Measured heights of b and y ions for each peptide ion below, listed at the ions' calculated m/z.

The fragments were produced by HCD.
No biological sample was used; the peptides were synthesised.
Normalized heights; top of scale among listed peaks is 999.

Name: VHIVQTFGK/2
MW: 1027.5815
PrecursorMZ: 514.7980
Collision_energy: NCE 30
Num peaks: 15
147.11 60 y1
204.13 150 y2
237.13 949 b2
350.22 300 b3
351.20 130 y3
449.29 40 b4
452.25 140 y4
465.26 969 y8^2
577.35 30 b5
580.31 110 y5
678.39 40 b6
679.38 539 y6
792.46 999 y7
882.48 20 b8
929.52 40 y8

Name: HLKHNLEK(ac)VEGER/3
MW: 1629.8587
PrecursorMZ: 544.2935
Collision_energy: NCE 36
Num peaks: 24
175.12 500 y1
251.15 519 b2
304.16 30 y2
315.68 200 b5^2
361.18 509 y3
372.22 310 b6^2
379.25 80 b3
380.20 100 y6^2
436.74 150 b7^2
490.23 859 y4
521.79 370 b8^2
571.33 40 b9^2
589.29 919 y5
626.82 340 y10^2
630.35 100 b5
690.87 130 y11^2
743.43 90 b6
747.41 150 y12^2
759.40 999 y6
872.47 210 b7
888.44 949 y7
1001.53 300 y8
1042.58 40 b8
1115.57 260 y9

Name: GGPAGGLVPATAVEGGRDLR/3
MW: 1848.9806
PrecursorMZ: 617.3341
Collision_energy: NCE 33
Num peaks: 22
175.12 60 y1
212.10 320 b3
283.14 120 b4
288.20 749 y2
337.19 20 y6^2
340.16 80 b5
397.18 40 b6
510.27 50 b7
537.29 10 y10^2
572.81 20 y11^2
609.34 20 b8
621.33 699 y12^2
670.87 280 y13^2
673.37 40 y6
727.41 130 y14^2
755.92 340 y15^2
784.43 999 y16^2
802.42 10 y7
819.95 380 y17^2
868.48 20 y18^2
972.52 20 y9
1241.66 90 y12

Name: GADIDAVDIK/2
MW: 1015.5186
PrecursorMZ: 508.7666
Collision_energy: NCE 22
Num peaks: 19
129.07 260 b2
147.11 50 y1
244.09 370 b3
260.20 110 y2
357.18 150 b4
375.22 100 y3
387.22 20 y7^2
444.74 90 y8^2
472.20 60 b5
474.29 80 y4
480.26 20 y9^2
543.24 30 b6
545.33 170 y5
642.31 40 b7
660.36 999 y6
757.34 30 b8
773.44 260 y7
870.42 30 b9
888.47 450 y8

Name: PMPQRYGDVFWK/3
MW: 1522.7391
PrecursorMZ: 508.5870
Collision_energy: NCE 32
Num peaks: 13
147.11 160 y1
229.10 140 b2
333.19 210 y2
473.22 30 b8^2
480.26 70 y3
579.33 80 y4
599.80 40 y9^2
648.33 999 y10^2
713.85 130 y11^2
914.44 10 y7
945.42 10 b8
1044.49 20 b9
1191.56 10 b10

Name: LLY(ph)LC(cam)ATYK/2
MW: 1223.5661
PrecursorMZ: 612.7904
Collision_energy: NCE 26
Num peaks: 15
147.11 70 y1
227.18 290 b2
310.18 60 y2
411.22 70 y3
470.21 220 b3
482.26 70 y4
556.25 519 y8^2
583.29 50 b4
642.29 160 y5
743.32 20 b5
755.38 230 y6
814.36 10 b6
915.40 10 b7
998.41 999 y7
1111.49 160 y8

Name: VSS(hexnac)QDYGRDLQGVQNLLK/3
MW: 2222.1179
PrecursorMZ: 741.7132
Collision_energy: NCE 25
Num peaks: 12
187.11 270 b2
260.20 110 y2
450.27 90 y8^2
615.38 230 y5
670.89 290 y12^2
752.42 999 y13^2
771.47 410 y7
809.93 609 y14^2
873.96 230 y15^2
899.53 110 y8
1012.61 130 y9
1019.02 100 y16^2

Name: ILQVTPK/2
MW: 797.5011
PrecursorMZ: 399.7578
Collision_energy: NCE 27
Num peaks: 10
147.11 40 y1
227.18 250 b2
244.17 579 y2
286.67 30 y5^2
343.22 90 y6^2
345.21 250 y3
355.23 50 b3
444.28 190 y4
572.34 999 y5
685.42 809 y6

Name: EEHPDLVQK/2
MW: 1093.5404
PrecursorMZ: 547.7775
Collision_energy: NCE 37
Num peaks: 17
147.11 430 y1
259.09 40 b2
275.17 360 y2
350.21 60 y6^2
374.24 160 y3
396.15 779 b3
418.73 340 y7^2
483.26 20 y8^2
487.32 220 y4
493.20 20 b4
602.35 110 y5
608.23 240 b5
699.40 999 y6
721.32 470 b6
820.38 250 b7
836.46 60 y7
948.44 40 b8